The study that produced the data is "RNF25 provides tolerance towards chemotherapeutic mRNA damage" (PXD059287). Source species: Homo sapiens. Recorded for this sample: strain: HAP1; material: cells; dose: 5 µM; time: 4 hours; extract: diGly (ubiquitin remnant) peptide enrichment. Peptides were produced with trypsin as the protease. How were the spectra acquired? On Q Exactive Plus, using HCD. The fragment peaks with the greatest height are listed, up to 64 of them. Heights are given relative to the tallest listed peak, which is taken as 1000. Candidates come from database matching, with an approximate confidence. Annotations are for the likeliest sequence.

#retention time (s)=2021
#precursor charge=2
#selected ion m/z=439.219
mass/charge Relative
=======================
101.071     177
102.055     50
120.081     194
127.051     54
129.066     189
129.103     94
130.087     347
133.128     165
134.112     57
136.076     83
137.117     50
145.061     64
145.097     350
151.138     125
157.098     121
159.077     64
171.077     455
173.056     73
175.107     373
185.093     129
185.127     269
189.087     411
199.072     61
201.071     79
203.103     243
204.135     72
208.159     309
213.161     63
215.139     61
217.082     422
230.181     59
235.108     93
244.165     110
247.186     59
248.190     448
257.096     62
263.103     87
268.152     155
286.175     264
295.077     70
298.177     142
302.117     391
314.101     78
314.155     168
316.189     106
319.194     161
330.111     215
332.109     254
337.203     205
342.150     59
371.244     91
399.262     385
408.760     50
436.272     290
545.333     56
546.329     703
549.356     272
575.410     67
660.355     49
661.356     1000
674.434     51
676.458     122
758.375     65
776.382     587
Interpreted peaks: 120.081 (F immonium), 185.127 (y1), 189.087 (a2), 199.072 (b2-18), 217.082 (b2), 286.175 (y2), 314.101 (b3-18), 332.109 (b3), 399.262 (y3), 546.329 (y4), 661.356 (y5), 758.375 (y6-18), 776.382 (y6)
Proposed peptide: TDDFITR(+10.01)
Confidence in the match: very strong
Mods: a heavy SILAC label on R7; Calculated monoisotopic mass: 876.4217 Da; Share of listed intensity explained: 39%; Bond coverage: 6 of 6; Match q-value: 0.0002; Taxon: Homo sapiens